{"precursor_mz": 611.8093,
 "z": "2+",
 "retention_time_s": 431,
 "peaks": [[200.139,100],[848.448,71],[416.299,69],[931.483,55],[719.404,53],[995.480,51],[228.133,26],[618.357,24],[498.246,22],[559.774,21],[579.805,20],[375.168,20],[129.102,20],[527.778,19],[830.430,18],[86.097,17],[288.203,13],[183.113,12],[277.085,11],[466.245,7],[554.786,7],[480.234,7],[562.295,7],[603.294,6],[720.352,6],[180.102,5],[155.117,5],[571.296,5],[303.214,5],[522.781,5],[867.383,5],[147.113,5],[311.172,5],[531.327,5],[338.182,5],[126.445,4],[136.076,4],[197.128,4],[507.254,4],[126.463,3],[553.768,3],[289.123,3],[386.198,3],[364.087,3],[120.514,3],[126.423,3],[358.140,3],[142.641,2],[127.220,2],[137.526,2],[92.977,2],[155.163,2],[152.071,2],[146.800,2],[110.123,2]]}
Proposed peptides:
* NLM(+15.99)ETSDIRK (99%)
Molecular formula: C49H87N15O19S | Calculated mass: 1221.6023 Da | Share of listed intensity explained: 78% | Bond coverage: 9 of 9 | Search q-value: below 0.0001 | Protein: Fatty acid synthase subunit alpha (SMACR_00841, A0A8S8ZM27) | Protein positions: 471-480 | Organism: Sordaria macrospora | Measured neutral mass: 1221.604 Da | Residues the ladder does not order: none
Ion assignments: {"147.113": "y(1) +K", "303.214": "y(2) +R", "416.299": "y(3) +I", "531.327": "y(4) +D", "618.357": "y(5) +S", "719.404": "y(6) +T", "848.448": "y(7) +E", "995.480": "y(8) +M(+15.99)", "498.246": "y(8)++", "554.786": "y(9)++ +L", "228.133": "b(2) +NL", "375.168": "b(3) +M(+15.99)", "129.102": "y(1)-H2O", "830.430": "y(7)-H2O", "931.483": "y(8)-CH4SO", "466.245": "y(8)-CH4SO++", "311.172": "b(3)-CH4SO", "358.140": "b(3)-NH3", "200.139": "a(2)", "579.805": "precursor-CH4SO++", "603.294": "precursor-NH3++", "277.085": "internal M(+15.99)E", "86.097": "immonium L/I"}

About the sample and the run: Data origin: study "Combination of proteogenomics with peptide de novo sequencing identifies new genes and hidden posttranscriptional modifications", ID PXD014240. The material is from Sordaria macrospora. Digestion: trypsin.